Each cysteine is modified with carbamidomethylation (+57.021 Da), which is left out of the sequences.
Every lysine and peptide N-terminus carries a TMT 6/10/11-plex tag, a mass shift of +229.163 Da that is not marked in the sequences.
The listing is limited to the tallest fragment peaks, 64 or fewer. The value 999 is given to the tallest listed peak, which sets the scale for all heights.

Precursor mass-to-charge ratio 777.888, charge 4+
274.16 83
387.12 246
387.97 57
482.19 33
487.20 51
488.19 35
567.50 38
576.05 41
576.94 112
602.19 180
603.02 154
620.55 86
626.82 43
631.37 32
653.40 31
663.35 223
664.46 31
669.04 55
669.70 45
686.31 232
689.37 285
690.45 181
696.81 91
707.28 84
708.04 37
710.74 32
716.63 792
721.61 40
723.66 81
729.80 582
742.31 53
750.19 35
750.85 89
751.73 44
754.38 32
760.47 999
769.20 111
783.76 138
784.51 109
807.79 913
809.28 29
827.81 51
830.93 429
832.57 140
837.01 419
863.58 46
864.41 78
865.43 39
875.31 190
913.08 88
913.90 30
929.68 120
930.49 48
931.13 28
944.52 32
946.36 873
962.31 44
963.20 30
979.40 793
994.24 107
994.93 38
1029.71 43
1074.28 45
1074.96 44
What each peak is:
274.16 → y2
487.20 → y4
602.19 → y5
689.37 → y6
760.47 → y7
962.31 → y9
387.12 → b3^2
929.68 → b13^2
994.24 → b14^2
663.35 → b14^3
1074.28 → b15^2
716.63 → b15^3
783.76 → b17^3
913.08 → b21^3
742.31 → y7-H2O
807.79 → b11^2 or b18^3
963.20 → y9 13C
ID: AKDPHAYISGDIMECMAASDNVVR
Conf.: almost certain
Modifications: only the fixed ones
Monoisotopic mass: 3107.5244 Da
Protein's organism: Saccharomyces cerevisiae
Neutral mass: 3107.523 Da
Order not fixed by the main ion series: A1-D3, P4-M13, M16-A17, V23-R24

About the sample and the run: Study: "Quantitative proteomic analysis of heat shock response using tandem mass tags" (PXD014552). Sample origin: Saccharomyces cerevisiae. Sample conditions: run type: fraction series; method: TMT 2-plex, multinotch SPS-MS3, Orbitrap Fusion; fraction: super-fraction 4. MS2 resolution: low (0.5 m/z tolerance).